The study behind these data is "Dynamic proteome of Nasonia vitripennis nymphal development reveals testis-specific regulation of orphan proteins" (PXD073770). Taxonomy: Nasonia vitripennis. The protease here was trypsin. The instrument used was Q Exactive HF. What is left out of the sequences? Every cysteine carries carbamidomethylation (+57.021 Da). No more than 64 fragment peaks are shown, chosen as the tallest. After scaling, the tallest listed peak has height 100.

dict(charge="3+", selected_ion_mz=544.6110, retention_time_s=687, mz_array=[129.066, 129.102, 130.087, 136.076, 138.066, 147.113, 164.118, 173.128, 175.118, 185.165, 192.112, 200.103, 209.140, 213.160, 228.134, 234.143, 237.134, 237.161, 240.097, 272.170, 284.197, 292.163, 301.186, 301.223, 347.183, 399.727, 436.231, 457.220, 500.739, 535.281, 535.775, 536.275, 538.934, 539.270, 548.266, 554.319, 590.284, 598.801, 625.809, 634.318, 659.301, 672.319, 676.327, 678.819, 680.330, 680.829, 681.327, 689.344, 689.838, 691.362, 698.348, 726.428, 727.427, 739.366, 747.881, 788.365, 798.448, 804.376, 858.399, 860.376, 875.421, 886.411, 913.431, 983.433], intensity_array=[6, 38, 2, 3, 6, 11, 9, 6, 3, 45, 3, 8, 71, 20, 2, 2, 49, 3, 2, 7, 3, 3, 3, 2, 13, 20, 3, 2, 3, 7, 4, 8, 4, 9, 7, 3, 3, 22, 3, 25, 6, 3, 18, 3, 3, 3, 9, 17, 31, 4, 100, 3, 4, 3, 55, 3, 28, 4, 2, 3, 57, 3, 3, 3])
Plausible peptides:
1) HVQAPVSSHTCRPR | almost certain, 99%
PTMs: only the fixed ones; Molecular formula: C67H110N26O20S; Theoretical neutral mass: 1630.8110 Da; Mass error: +0.1 ppm; Share of listed intensity explained: 54%; Cleavages seen: 9 of 13; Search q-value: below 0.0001; Observed mass: 1630.811 Da; Residues whose order the peaks leave open: P5-V6, S8-H9, T10-R12
Peak identities:
175.118 y1
272.170 y2
689.344 y5
913.431 y7
457.220 y7²⁺
500.739 y8²⁺
598.801 y10²⁺
634.318 y11²⁺
698.348 y12²⁺
747.881 y13²⁺
237.134 b2
436.231 b4
680.829 b12²⁺
672.319 y5-NH3
983.433 y8-NH3
590.284 y10-NH3²⁺
625.809 y11-NH3²⁺
689.838 y12-NH3²⁺
739.366 y13-NH3²⁺
347.183 b3-H2O
209.140 a2
538.934 p-NH3³⁺
200.103 QA internal
228.134 VQ internal